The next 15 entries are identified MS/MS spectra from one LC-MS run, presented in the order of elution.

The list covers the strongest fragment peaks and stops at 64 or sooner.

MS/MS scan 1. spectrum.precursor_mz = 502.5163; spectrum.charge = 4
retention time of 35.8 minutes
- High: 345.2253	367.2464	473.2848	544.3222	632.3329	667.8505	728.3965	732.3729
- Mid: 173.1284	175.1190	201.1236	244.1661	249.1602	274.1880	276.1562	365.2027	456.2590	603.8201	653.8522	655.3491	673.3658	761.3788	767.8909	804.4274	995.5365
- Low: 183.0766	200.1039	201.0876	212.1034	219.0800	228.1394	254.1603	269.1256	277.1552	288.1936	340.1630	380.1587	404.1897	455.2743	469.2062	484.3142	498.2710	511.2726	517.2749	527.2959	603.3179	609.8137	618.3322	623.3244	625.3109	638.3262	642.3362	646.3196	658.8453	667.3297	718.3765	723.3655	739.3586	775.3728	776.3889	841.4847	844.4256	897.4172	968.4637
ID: RPIPC[+58.0055]KLEPGGGAEAQAVR, 0.90
From protein: Filamin-C (Flnc, Q8VHX6); Taxon: Mus musculus
Peak annotations: 345.2253 is y3, 473.2848 is y4, 544.3222 is y5, 732.3729 is b14^2, 667.8505 is b13^2, 632.3329 is b12^2, 367.2464 is b3, 175.1190 is y1, 673.3658 is y6, 456.2590 is y4-NH3, 995.5365 is b8, 274.1880 is y2, 767.8909 is b15^2, 655.3491 is y6-H2O, 603.8201 is b11^2, 658.8453 is b13-H2O^2, 498.2710 is b8^2, 254.1603 is b2, 469.2062 is PIPC[+58.0055] internal, 340.1630 is PGGGA internal, 527.2959 is y5-NH3, 723.3655 is b14-H2O^2, 623.3244 is b12-H2O^2, 269.1256 is PGGG internal, 212.1034 is PGG internal, 201.0876 is AE internal, 200.1039 is AQ internal, 455.2743 is y4-H2O, 625.3109 is b5, 183.0766 is AE-H2O internal

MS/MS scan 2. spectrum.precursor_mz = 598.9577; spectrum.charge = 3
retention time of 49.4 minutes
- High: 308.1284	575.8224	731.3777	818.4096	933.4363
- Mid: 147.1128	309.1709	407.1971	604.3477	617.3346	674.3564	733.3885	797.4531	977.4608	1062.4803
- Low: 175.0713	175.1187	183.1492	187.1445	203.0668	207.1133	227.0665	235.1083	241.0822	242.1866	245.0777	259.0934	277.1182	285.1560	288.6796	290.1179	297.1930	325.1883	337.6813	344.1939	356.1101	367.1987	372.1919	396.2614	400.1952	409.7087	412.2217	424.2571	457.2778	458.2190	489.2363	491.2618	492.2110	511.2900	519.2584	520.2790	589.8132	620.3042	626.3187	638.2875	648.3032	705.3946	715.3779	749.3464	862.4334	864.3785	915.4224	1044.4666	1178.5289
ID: IKGASFEEDSGGPLVC[+58.0055]K, 0.90
From protein: Granzyme C (Gzmc, P08882); Taxon: Mus musculus
Peak annotations: 731.3777 is y7, 308.1284 is y2, 818.4096 is y8, 933.4363 is y9, 617.3346 is y5, 674.3564 is y6, 733.3885 is b7, 407.1971 is y3, 309.1709 is y5^2, 604.3477 is b6, 1062.4803 is y10, 977.4608 is b9, 147.1128 is y1, 862.4334 is b8, 1044.4666 is y10-H2O, 520.2790 is y4, 242.1866 is b2, 705.3946 is a7, 241.0822 is EE-H2O internal, 207.1133 is SF-CO internal, 290.1179 is y2-H2O, 915.4224 is y9-H2O, 277.1182 is FE internal, 227.0665 is ED-H2O internal, 235.1083 is SF internal, 259.0934 is EE internal, 1178.5289 is b12, 489.2363 is b9^2, 457.2778 is b5, 337.6813 is y6^2, 245.0777 is ED internal, 409.7087 is y8^2, 175.0713 is DS-CO internal, 203.0668 is DS internal, 325.1883 is GGPL internal, 367.1987 is b7^2, 715.3779 is b7-H2O, 344.1939 is KGAS internal, 458.2190 is y9-H2O^2

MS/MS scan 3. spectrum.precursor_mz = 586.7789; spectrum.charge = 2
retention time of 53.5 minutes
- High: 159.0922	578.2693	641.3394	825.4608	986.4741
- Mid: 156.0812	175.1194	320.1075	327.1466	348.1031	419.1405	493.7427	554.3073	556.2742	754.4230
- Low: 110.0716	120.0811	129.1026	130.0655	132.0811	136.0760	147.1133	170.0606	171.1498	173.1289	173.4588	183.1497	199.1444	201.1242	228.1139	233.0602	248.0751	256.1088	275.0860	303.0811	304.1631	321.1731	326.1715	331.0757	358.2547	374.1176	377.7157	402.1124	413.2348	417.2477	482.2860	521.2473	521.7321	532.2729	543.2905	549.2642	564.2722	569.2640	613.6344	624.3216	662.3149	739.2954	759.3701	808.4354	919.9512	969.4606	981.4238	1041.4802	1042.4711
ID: WC[+58.0055]ALSHLER, 0.90
Peak annotations: 578.2693 is precursor-NH3^2, 825.4608 is y7, 159.0922 is imm. W, 641.3394 is y5, 986.4741 is y8, 754.4230 is y6, 320.1075 is a2, 348.1031 is b2, 554.3073 is y4, 175.1194 is y1, 419.1405 is b3, 493.7427 is y8^2, 413.2348 is y7^2, 417.2477 is y3, 173.1289 is LS-CO internal, 304.1631 is y2, 201.1242 is LS internal, 110.0716 is imm. H, 377.7157 is y6^2, 808.4354 is y7-NH3, 321.1731 is y5^2, 233.0602 is C[+58.0055]A internal

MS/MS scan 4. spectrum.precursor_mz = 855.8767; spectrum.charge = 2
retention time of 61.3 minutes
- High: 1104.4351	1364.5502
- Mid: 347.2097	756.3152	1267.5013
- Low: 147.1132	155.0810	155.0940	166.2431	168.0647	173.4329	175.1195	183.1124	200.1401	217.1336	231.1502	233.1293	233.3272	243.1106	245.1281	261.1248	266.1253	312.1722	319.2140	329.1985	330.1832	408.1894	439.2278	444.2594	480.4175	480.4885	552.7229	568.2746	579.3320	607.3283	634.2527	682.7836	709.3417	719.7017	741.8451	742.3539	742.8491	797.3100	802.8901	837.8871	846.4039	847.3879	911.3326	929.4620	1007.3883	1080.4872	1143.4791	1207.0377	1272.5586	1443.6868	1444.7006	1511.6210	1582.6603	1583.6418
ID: KAFPYPC[+58.0055]YDEYTR, 0.90
From protein: Granzyme A (Gzma, P11032); Taxon: Mus musculus
Peak annotations: 1364.5502 is y10, 1104.4351 is y8, 756.3152 is y11^2, 347.2097 is b3, 1267.5013 is y9, 1582.6603 is y12, 552.7229 is y8^2, 568.2746 is y4, 329.1985 is b3-H2O, 1511.6210 is y11, 607.3283 is b5, 233.1293 is PY-CO internal, 261.1248 is PY internal, 682.7836 is y10^2, 175.1195 is y1, 1007.3883 is y7, 1583.6418 is y12+i, 200.1401 is b2, 634.2527 is y9^2, 408.1894 is FPY internal, 579.3320 is a5, 319.2140 is a3, 245.1281 is FP internal, 439.2278 is y3, 330.1832 is b3-NH3, 217.1336 is FP-CO internal, 1143.4791 is b9, 183.1124 is b2-NH3, 444.2594 is b4

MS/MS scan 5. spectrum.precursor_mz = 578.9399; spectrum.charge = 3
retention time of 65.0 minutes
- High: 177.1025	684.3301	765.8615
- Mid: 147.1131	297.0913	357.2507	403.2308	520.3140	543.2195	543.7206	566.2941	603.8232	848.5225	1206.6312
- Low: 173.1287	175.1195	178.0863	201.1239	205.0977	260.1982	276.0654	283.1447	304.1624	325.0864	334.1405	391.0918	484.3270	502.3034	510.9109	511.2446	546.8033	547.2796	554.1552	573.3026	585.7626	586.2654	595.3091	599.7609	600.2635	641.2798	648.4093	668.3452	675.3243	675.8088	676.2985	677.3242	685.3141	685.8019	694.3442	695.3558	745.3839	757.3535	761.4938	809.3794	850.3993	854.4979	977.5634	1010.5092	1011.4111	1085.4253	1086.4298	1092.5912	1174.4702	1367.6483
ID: GFYC[+58.0055]NDESIKYPLK, 0.90
From protein: Phospholipid phosphatase 3 (Plpp3, Q99JY8); Taxon: Mus musculus
Peak annotations: 177.1025 is a2, 684.3301 is y11^2, 765.8615 is y12^2, 357.2507 is y3, 297.0913 is YC[+58.0055]-CO internal, 520.3140 is y4, 603.8232 is y10^2, 147.1131 is y1, 848.5225 is y7, 1206.6312 is y10, 205.0977 is b2, 648.4093 is y5, 977.5634 is y8, 1092.5912 is y9, 325.0864 is YC[+58.0055] internal, 761.4938 is y6, 554.1552 is YC[+58.0055]ND internal, 391.0918 is C[+58.0055]ND internal, 757.3535 is y12-NH3^2, 260.1982 is y2, 201.1239 is SI internal, 675.3243 is y11-H2O^2, 511.2446 is y12^3+i, 510.9109 is y12^3, 546.8033 is y9^2, 173.1287 is SI-CO internal, 276.0654 is C[+58.0055]N internal, 1367.6483 is y11, 595.3091 is y10-NH3^2, 502.3034 is y4-H2O

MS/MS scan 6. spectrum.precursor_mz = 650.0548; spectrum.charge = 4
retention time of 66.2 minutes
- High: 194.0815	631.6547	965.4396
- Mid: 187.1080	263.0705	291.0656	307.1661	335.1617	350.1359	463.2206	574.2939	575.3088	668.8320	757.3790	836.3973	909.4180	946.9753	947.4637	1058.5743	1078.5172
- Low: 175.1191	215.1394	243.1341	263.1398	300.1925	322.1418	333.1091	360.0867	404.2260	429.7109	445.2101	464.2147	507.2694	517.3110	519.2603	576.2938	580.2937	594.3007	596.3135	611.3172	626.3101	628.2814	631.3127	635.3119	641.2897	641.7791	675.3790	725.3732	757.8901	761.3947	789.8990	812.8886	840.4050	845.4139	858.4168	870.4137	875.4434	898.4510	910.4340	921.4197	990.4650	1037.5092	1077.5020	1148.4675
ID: HQIQSYTC[+58.0055]EIDALKGTNDSLM[+15.9949]R, 0.90
From protein: Desmin (Des, P31001); Taxon: Mus musculus
Peak annotations: 836.3973 is b14-NH3^2, 668.8320 is y12^2, 757.3790 is b6, 909.4180 is y8, 845.4139 is y8-CH4SO, 594.3007 is b5, 870.4137 is y15^2, 725.3732 is y13^2, 175.1191 is y1, 757.8901 is y14-CH4SO^2, 789.8990 is y14^2, 840.4050 is b7-H2O, 576.2938 is b5-H2O, 519.2603 is y9^2, 429.7109 is b7^2, 1148.4675 is b9, 910.4340 is y8+i, 611.3172 is y11^2, 507.2694 is b4, 1037.5092 is y9, 858.4168 is b7

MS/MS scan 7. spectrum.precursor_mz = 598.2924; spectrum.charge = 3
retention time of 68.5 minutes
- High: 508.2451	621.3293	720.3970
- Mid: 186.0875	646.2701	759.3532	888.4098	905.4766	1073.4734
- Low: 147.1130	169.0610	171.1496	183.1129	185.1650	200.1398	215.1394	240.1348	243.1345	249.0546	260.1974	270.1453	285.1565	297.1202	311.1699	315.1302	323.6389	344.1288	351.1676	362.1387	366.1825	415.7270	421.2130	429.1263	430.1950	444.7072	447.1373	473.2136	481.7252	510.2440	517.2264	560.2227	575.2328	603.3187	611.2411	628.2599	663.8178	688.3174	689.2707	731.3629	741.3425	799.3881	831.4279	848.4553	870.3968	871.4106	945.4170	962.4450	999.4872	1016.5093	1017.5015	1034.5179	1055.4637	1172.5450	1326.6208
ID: AKDDSELEGQVISC[+58.0055]LK, 0.90
From protein: Golgi apparatus protein 1 (Glg1, Q61543); Taxon: Mus musculus
Peak annotations: 621.3293 is y5, 508.2451 is y4, 720.3970 is y6, 646.2701 is b6, 905.4766 is y8, 759.3532 is b7, 1073.4734 is b10, 186.0875 is GQ internal, 421.2130 is y3, 1034.5179 is y9, 260.1974 is y2, 628.2599 is b6-H2O, 147.1130 is y1, 848.4553 is y7, 831.4279 is y7-NH3, 945.4170 is b9, 741.3425 is b7-H2O, 1172.5450 is b11, 362.1387 is ISC[+58.0055] internal, 297.1202 is EGQ-H2O internal, 344.1288 is ISC[+58.0055]-H2O internal, 415.7270 is y7-H2O^2, 430.1950 is b4, 243.1345 is EL internal, 200.1398 is b2, 1055.4637 is b10-H2O, 447.1373 is DDSE internal, 1017.5015 is y9-NH3, 731.3629 is a7, 215.1394 is EL-CO internal, 517.2264 is b5, 1016.5093 is y9-H2O, 311.1699 is y5^2, 285.1565 is GQV internal, 249.0546 is SC[+58.0055] internal, 603.3187 is y5-H2O, 315.1302 is EGQ internal, 183.1129 is b2-NH3, 473.2136 is b9^2, 323.6389 is b6^2

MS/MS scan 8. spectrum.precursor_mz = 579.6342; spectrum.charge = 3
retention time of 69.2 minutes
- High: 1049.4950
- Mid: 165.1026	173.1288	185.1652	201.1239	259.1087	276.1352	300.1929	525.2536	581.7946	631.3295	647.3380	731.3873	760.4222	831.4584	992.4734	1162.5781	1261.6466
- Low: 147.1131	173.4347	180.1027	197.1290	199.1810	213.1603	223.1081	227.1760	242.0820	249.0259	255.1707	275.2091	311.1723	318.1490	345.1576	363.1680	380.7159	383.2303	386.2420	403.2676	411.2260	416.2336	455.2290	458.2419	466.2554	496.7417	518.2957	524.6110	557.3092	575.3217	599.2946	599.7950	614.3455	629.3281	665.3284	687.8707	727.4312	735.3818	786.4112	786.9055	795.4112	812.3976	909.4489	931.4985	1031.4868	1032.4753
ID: FQSIVIGC[+58.0055]ALEDQKK, 0.90
From protein: BAG family molecular chaperone regulator 2 (Bag2, Q91YN9); Taxon: Mus musculus
Peak annotations: 1049.4950 is y9, 1162.5781 is y10, 300.1929 is SIV internal, 201.1239 is SI internal, 276.1352 is b2, 581.7946 is y10^2, 731.3873 is y13^2, 631.3295 is y11^2, 647.3380 is y5, 173.1288 is SI-CO internal, 760.4222 is y6, 259.1087 is b2-NH3, 831.4584 is y7, 992.4734 is y8, 525.2536 is y9^2, 1261.6466 is y11, 185.1652 is IV-CO internal, 518.2957 is y4, 213.1603 is IV internal, 403.2676 is y3, 345.1576 is b3-H2O, 687.8707 is y12^2, 363.1680 is b3, 147.1131 is y1, 496.7417 is y8^2, 786.4112 is y14-H2O^2, 380.7159 is y6^2, 275.2091 is y2, 458.2419 is b4-H2O, 1031.4868 is y9-H2O, 575.3217 is b5, 629.3281 is y5-H2O, 416.2336 is y7^2, 386.2420 is y3-NH3, 557.3092 is b5-H2O, 795.4112 is y14^2, 1032.4753 is y9-NH3

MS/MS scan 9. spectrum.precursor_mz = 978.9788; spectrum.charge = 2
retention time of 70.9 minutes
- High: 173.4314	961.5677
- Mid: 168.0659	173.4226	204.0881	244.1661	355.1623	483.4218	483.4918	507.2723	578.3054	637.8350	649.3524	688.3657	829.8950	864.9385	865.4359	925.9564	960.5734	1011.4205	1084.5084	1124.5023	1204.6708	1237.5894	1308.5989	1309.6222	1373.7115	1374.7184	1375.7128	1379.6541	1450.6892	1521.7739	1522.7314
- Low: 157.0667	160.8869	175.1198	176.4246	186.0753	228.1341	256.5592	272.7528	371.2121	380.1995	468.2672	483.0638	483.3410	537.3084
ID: VQAHAAAALINFTEDC[+58.0055]PK, 0.90
From protein: Importin-5 (Ipo5, Q8BKC5); Taxon: Mus musculus
Peak annotations: 1450.6892 is y13, 865.4359 is y16^2, 1379.6541 is y12, 507.2723 is b5, 1308.5989 is y11, 1309.6222 is y11+i, 244.1661 is y2, 829.8950 is y15^2, 649.3524 is b7, 1237.5894 is y10, 1011.4205 is y8, 578.3054 is b6, 1124.5023 is y9, 1521.7739 is y14, 228.1341 is b2

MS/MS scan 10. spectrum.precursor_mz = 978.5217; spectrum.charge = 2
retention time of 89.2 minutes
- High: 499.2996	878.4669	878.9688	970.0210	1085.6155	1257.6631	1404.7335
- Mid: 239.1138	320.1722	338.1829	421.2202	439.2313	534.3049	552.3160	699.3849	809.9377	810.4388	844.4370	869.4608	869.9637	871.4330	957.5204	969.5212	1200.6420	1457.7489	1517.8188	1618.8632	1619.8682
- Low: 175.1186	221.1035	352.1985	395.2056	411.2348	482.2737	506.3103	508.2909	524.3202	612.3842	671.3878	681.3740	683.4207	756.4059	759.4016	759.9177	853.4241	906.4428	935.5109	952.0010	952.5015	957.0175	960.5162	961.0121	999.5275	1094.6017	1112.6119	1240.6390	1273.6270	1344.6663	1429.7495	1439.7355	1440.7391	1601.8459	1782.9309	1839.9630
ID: SLHTLFGDKLC[+58.0055]AIPNLR, 0.90
From protein: Albumin (Alb, P07724); Taxon: Mus musculus
Peak annotations: 1404.7335 is y12, 1257.6631 is y11, 499.2996 is y4, 970.0210 is precursor-H2O^2+i, 878.9688 is y15^2+i, 878.4669 is y15^2, 1085.6155 is y9, 338.1829 is b3, 969.5212 is precursor-H2O^2, 439.2313 is b4, 1619.8682 is y14+i, 1517.8188 is y13, 1618.8632 is y14, 534.3049 is b5-H2O, 1457.7489 is b13, 957.5204 is y8, 552.3160 is b5, 844.4370 is y7, 421.2202 is b4-H2O, 869.9637 is y15-H2O^2+i, 699.3849 is b6, 810.4388 is y14^2+i, 869.4608 is y15-H2O^2, 871.4330 is b8, 1200.6420 is y10, 320.1722 is b3-H2O, 809.9377 is y14^2, 239.1138 is HT internal, 683.4207 is y6, 681.3740 is b6-H2O, 612.3842 is y5, 482.2737 is y4-NH3, 175.1186 is y1, 999.5275 is b9, 1344.6663 is b12, 524.3202 is a5, 1112.6119 is b10, 1094.6017 is b10-H2O, 756.4059 is b7, 1440.7391 is b13-H2O+i, 352.1985 is LHT internal, 1273.6270 is b11, 671.3878 is a6, 1439.7355 is b13-H2O, 221.1035 is HT-H2O internal, 1601.8459 is y14-NH3, 853.4241 is b8-H2O, 411.2348 is a4, 1429.7495 is a13, 1240.6390 is y11-NH3

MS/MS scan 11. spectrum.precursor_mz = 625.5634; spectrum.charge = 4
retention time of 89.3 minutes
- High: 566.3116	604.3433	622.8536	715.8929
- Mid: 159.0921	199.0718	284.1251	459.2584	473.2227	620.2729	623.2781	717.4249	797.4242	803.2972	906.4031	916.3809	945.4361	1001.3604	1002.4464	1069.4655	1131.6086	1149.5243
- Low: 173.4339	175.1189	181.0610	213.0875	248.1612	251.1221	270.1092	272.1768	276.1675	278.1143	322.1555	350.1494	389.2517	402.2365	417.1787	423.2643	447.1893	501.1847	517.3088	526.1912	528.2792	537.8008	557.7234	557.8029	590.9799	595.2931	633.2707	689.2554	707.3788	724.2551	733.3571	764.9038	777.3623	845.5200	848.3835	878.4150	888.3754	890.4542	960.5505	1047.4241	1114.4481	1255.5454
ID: KYC[+58.0055]GLPGEYWLGNDKISQLTR, 0.90
From protein: Fibrinogen beta chain (Fgb, Q8K0E8); Taxon: Mus musculus
Peak annotations: 566.3116 is y10^2, 622.8536 is y11^2, 604.3433 is y5, 715.8929 is y12^2, 1069.4655 is b9, 159.0921 is imm. W, 906.4031 is b8, 717.4249 is y6, 623.2781 is b5, 797.4242 is y13^2, 284.1251 is PGE internal, 1131.6086 is y10, 1255.5454 is b10, 845.5200 is y7, 890.4542 is y15^2, 350.1494 is YW internal, 777.3623 is b7, 595.2931 is a5, 447.1893 is PGEY internal, 960.5505 is y8, 537.8008 is y9^2, 175.1189 is y1, 423.2643 is y7^2, 517.3088 is y4, 633.2707 is PGEYW internal, 389.2517 is y3, 322.1555 is YW-CO internal, 557.8029 is y10-NH3^2, 707.3788 is y12-NH3^2, 878.4150 is a8, 276.1675 is y2

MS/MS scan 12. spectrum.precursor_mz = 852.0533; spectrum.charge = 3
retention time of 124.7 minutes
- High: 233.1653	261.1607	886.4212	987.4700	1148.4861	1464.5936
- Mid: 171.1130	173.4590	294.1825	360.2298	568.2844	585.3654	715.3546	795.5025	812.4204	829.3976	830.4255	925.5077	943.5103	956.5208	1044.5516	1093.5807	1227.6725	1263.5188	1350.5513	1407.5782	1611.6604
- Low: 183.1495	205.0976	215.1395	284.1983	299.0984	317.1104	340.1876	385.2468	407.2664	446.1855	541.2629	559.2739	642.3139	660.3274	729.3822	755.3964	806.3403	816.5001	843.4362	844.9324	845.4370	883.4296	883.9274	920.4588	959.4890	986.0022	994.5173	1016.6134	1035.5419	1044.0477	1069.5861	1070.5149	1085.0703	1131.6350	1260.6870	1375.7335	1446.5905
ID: AVLTSQETLFGGSDC[+58.0055]TGNFC[+58.0055]LFK, 0.90
From protein: Serotransferrin (Tf, Q921I1); Taxon: Mus musculus
Peak annotations: 233.1653 is LF-CO internal, 886.4212 is y7, 987.4700 is y8, 261.1607 is LF internal, 1464.5936 is y13, 1148.4861 is y9, 1263.5188 is y10, 171.1130 is b2, 568.2844 is y4, 294.1825 is y2, 812.4204 is b8-H2O, 830.4255 is b8, 1611.6604 is y14, 1407.5782 is y12, 925.5077 is b9-H2O, 715.3546 is y5, 1350.5513 is y11, 829.3976 is y6, 943.5103 is b9, 1446.5905 is y13-H2O, 407.2664 is y3, 729.3822 is b7, 284.1983 is b3, 317.1104 is GGSD internal, 215.1395 is LT internal, 806.3403 is y14^2, 446.1855 is TSQE internal, 385.2468 is b4, 205.0976 is FG internal
Probable co-eluting peptide: GLGTDEDSILNLLTSR (2+), giving 816.5001 is y7, 1016.6134 is y9, 1131.6350 is y10, 1260.6870 is y11, 1375.7335 is y12

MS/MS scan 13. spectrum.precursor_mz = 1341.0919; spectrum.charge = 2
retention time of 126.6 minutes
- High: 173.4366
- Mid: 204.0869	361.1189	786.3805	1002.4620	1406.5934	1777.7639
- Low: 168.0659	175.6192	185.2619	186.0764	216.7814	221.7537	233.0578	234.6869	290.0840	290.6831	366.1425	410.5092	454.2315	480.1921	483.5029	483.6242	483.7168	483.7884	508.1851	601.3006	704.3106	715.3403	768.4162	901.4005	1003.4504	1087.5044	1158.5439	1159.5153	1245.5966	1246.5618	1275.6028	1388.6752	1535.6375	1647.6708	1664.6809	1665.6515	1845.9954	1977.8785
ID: AC[+58.0055]QFPVSLLEEC[+58.0055]SGVTDANFGYSK, 0.90
From protein: Sodium/potassium-transporting ATPase subunit beta-3 (Atp1b3, P97370); Taxon: Mus musculus
Peak annotations: 361.1189 is b3, 1406.5934 is y13, 1002.4620 is y9, 1777.7639 is y16, 786.3805 is y7, 1535.6375 is y14, 508.1851 is b4, 1664.6809 is y15, 715.3403 is y6, 1158.5439 is y11, 480.1921 is a4, 901.4005 is y8, 454.2315 is y4, 601.3006 is y5, 1087.5044 is y20^2, 1977.8785 is y18, 704.3106 is b6, 1003.4504 is y9+i, 1275.6028 is b11, 290.0840 is C[+58.0055]Q internal, 233.0578 is b2

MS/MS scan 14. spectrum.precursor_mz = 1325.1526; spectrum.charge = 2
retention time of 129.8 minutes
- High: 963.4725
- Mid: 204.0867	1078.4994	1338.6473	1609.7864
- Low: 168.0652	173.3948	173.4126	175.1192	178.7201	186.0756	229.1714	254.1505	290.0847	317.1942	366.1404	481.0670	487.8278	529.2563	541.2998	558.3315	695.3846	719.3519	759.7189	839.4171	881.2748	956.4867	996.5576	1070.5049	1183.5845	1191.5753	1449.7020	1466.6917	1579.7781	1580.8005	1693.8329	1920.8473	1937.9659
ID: VGAAELTADQNLQFIDPFC[+58.0055]QIAAR, 0.90
From protein: Ribosomal RNA processing protein 1 homolog A (Rrp1, P56183); Taxon: Mus musculus
Peak annotations: 963.4725 is y8, 1078.4994 is y9, 1338.6473 is y11, 1191.5753 is y10, 1466.6917 is y12, 317.1942 is y3, 1183.5845 is b12, 1693.8329 is y14, 175.1192 is y1, 1580.8005 is y13+i, 719.3519 is y6, 1579.7781 is y13, 1070.5049 is b11, 695.3846 is b8-H2O, 541.2998 is b6, 956.4867 is b10, 1449.7020 is y12-NH3, 558.3315 is y5, 290.0847 is C[+58.0055]Q internal

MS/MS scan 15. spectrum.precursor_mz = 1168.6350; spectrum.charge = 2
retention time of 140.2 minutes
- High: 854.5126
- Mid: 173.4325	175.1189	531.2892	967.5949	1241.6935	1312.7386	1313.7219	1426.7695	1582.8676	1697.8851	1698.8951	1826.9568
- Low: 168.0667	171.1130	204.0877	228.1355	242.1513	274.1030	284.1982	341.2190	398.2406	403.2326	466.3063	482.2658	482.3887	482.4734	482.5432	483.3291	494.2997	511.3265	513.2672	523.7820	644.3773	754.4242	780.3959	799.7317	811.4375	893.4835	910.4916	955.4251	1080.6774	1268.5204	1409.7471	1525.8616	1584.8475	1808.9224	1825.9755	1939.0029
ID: AVLNLQDGVNAC[+58.0055]ILPLLQIDR, 0.90
From protein: Transient receptor potential cation channel subfamily V member 2 (Trpv2, Q9WTR1); Taxon: Mus musculus
Peak annotations: 854.5126 is y7, 1426.7695 is y12, 967.5949 is y8, 1241.6935 is y10, 1698.8951 is y15+i, 1582.8676 is y14, 1697.8851 is y15, 1312.7386 is y11, 1826.9568 is y16+i, 175.1189 is y1, 1313.7219 is y11+i, 531.2892 is y4, 1080.6774 is y9, 1825.9755 is y16, 228.1355 is LN internal, 644.3773 is y5, 1808.9224 is y16-NH3, 398.2406 is b4, 511.3265 is b5, 171.1130 is b2, 403.2326 is y3, 483.3291 is a5, 494.2997 is b5-NH3, 1525.8616 is y13, 893.4835 is b9-NH3, 1939.0029 is y17, 910.4916 is b9, 284.1982 is b3, 1409.7471 is y12-NH3, 242.1513 is LQ internal, 513.2672 is y4-H2O, 811.4375 is b8, 754.4242 is b7, 341.2190 is LNL internal

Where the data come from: The material is from Mus musculus. Recorded for this sample: material: placental extracellular vesicles; time: embryonic day 10.5; extract: size exclusion chromatography EVs, gel band. Digestion of the proteins employed trypsin. Note that the instrument was Orbitrap Fusion.